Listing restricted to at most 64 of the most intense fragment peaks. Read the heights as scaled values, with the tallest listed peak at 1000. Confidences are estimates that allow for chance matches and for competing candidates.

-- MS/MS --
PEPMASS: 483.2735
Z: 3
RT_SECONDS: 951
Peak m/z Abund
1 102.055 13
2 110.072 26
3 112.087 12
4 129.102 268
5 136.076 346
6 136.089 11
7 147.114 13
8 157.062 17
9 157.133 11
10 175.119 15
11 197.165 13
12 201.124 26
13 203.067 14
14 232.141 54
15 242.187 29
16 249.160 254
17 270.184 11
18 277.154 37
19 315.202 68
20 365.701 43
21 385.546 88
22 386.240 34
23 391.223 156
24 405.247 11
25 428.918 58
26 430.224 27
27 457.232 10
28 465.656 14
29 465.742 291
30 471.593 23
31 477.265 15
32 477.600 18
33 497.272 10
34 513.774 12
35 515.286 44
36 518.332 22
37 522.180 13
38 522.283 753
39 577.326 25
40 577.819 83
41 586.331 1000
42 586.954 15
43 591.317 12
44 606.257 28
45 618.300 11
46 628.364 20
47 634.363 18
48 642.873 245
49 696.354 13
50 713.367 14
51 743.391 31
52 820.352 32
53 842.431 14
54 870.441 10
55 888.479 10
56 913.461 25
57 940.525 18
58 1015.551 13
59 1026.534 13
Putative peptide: YLKLAENVREGR [0.99]
Elemental formula: C63H106N20O19
Monoisotopic mass: 1446.7943 Da
Error: +3.0 ppm
Explained intensity: 79%
Source protein: Rubrerythrin (Amuc_2072, B2UPB0)
Order taken from the database: N7-E10
Peaks accounted for: 102.055 is immonium E; 112.087 is immonium R-NH3; 136.076 is immonium Y; 175.119 is y_1; 232.141 is y_2; 242.187 is int. LK; 249.160 is a_2; 277.154 is b_2; 365.701 is y_6^2; 391.223 is y_10^3; 405.247 is b_3; 428.918 is y_11^3; 430.224 is y_7^2; 457.232 is y_8-NH3^2; 465.742 is y_8^2; 477.265 is precursor-H2O^3; 477.600 is precursor-NH3^3; 513.774 is y_9-NH3^2; 518.332 is b_4; 522.283 is y_9^2; 577.326 is y_10-H2O^2; 577.819 is y_10-NH3^2; 586.331 is y_10^2; 634.363 is y_11-NH3^2; 642.873 is y_11^2; 713.367 is y_6-NH3; 1026.534 is y_9-NH3
Probably co-isolated: SDCKTAVDLEAPAK (3+), giving 147.114 is y_1; 203.067 is b_2; 315.202 is y_3; 386.240 is y_4; 515.286 is y_5; 606.257 is b_6; 628.364 is y_6; 743.391 is y_7; 820.352 is b_8

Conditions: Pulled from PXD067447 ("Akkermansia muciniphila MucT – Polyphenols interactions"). The sample derives from Akkermansia muciniphila ATCC BAA-835. The sample: strain: MucT (ATCC BAA-835); material: cells; medium: basal medium; treatment: vehicle control; time: 12 h. The enzyme used for digestion was trypsin. The fragmentation method was HCD, and the measurements were made on Orbitrap Exploris 480.